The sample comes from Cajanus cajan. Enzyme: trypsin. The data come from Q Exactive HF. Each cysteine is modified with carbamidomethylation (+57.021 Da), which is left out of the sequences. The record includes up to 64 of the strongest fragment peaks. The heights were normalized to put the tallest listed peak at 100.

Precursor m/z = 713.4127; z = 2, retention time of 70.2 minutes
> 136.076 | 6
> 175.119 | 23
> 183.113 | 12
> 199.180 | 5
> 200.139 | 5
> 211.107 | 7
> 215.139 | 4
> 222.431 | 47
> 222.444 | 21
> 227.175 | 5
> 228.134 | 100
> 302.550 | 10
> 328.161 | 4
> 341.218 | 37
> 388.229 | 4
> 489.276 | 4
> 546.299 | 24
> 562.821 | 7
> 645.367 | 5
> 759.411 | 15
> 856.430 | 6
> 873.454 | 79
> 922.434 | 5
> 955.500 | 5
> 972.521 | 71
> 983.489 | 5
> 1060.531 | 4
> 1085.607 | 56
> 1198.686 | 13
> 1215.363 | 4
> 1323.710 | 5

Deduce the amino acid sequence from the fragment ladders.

The precursor's neutral mass is 1424.811 Da, given m/z 713.4127 and charge 2+.

y series, read from the C-terminus, beginning at water plus a proton (19.018):
y1 175.119: +156.101 = R
y3 388.229: +213.110 = a gap (could be G + R, or N + V, in either order)
y4 489.276: +101.047 = T
y5 546.299: +57.023 = G
y6 645.367: +99.068 = V
y7 759.411: +114.044 = N
y8 873.454: +114.043 = N
y9 972.521: +99.067 = V
y10 1085.607: +113.086 = L/I
y11 1198.686: +113.079 = L/I
From the last y ion to the intact peptide (MH+): 227.13 = a gap (could be A + R, or L/I + N, or Q + V, in either order)

Reading from the N-terminal end, the b series starts at a proton (1.007):
b2 228.134: +227.127 = a gap (could be A + R, or L/I + N, or Q + V, in either order)
b3 341.218: +113.084 = L/I

From these steps alone: (227.127 Da)LLVNNVGT(213.110 Da)R. Any L could be I.

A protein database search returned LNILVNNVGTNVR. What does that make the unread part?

227.127 Da is LN, whose residues add up to 227.127.
213.110 Da is NV, whose residues add up to 213.111.
Its calculated mass is 1424.810 Da, and the precursor gives 1424.811.

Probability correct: 0.99
Annotated peaks: 175.119 -> y1, 199.180 -> IL-28 internal, 200.139 -> a2, 211.107 -> b2-17, 227.175 -> IL internal, 228.134 -> b2, 328.161 -> VNN internal, 341.218 -> b3, 388.229 -> y3, 489.276 -> y4, 546.299 -> y5, 645.367 -> y6, 759.411 -> y7, 856.430 -> y8-17, 873.454 -> y8, 955.500 -> y9-17, 972.521 -> y9, 1085.607 -> y10, 1198.686 -> y11